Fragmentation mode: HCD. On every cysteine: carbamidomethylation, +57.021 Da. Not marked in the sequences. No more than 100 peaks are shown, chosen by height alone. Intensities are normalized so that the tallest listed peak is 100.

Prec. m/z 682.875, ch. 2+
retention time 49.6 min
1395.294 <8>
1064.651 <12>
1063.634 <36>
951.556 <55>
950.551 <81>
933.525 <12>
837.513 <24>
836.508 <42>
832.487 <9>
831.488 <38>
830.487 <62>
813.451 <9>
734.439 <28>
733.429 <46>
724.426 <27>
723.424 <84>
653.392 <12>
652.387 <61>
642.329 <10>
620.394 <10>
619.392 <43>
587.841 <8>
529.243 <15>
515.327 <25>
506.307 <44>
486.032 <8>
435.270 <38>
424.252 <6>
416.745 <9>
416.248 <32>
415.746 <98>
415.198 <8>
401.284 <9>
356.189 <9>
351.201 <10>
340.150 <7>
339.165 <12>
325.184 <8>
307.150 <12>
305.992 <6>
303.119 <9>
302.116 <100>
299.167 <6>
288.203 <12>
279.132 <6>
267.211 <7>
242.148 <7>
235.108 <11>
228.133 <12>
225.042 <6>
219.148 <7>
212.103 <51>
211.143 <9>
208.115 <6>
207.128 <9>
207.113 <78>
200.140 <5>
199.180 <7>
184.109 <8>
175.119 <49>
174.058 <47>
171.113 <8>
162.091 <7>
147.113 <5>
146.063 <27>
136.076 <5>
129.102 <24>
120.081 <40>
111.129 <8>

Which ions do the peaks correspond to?
175.12 y1
288.20 y2
401.28 y3
515.33 y4
652.39 y5
723.42 y6
836.51 y7
950.55 y8
1063.63 y9
174.06 b1
302.12 b2
415.20 b3
529.24 b4
642.33 b5
933.53 y8-NH3
587.84 y10-NH3(2+)
146.06 a1
200.14 internal-LN-CO
228.13 internal-LN
242.15 internal-QL
356.19 internal-QLN
303.12 b2 isotope
653.39 y5 isotope
724.43 y6 isotope
837.51 y7 isotope
951.56 y8 isotope

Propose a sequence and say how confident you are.
[+42.0106]-MQLNLAHNILR [99%]

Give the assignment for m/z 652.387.
For m/z 652.387, the assignment is y5: the last 5 residues (HNILR), charge 1+.